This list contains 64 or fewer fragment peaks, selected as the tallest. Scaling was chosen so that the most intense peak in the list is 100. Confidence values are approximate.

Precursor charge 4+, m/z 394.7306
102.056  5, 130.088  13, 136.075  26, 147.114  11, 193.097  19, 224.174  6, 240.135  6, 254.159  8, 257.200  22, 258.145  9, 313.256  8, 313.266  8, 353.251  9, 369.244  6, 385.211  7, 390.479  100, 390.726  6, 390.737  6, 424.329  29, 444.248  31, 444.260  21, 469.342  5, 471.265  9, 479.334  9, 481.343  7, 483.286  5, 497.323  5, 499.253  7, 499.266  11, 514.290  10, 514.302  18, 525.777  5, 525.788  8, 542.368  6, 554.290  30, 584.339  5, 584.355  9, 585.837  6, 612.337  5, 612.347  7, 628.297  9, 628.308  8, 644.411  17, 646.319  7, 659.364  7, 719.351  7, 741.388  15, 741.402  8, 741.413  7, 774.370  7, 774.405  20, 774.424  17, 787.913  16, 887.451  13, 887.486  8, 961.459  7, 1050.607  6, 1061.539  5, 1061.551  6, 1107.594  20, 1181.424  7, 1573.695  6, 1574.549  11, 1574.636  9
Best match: KKLVGYLDRNLEK (confident)
PTMs: none | Calculated monoisotopic mass: 1574.9144 Da | Precursor mass error: -13.4 ppm | Cleavages seen: 7 of 12 | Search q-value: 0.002 | Protein: Prosaposin (PSAP, P07602) | Residues: 413-425 | Taxon: Homo sapiens | Precursor neutral mass: 1574.893 Da | Stretches of unproven order: L3-V4, D8-E12
Annotation:
102.056,imm E
130.088,y1-NH3
136.075,imm Y
147.114,y1
257.200,b2
258.145,y2-H2O
353.251,b3-NH3
390.479,prec-NH3^4+
390.726,prec-NH3^4+ isotope
444.248,y7^2+
469.342,b4
483.286,y12^3+
499.266,internal LDRN
525.788,y8^2+
554.290,y9^2+
585.837,b10-NH3^2+
774.405,y6
887.486,y7
1107.594,y9

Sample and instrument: Sample source (organism): Homo sapiens. Conditions of this sample: run type: fraction series; strain: IHW09004; material: HLA-homozygous B lymphoblastoid cells; medium: RPMI with 15% fetal bovine serum and sodium pyruvate; extract: HLA-DQ-bound peptides (SPVL3 antibody affinity eluate); fraction: RP-HPLC fraction 19. The analysis was done without digesting the sample with a protease. Run on TripleTOF 5600.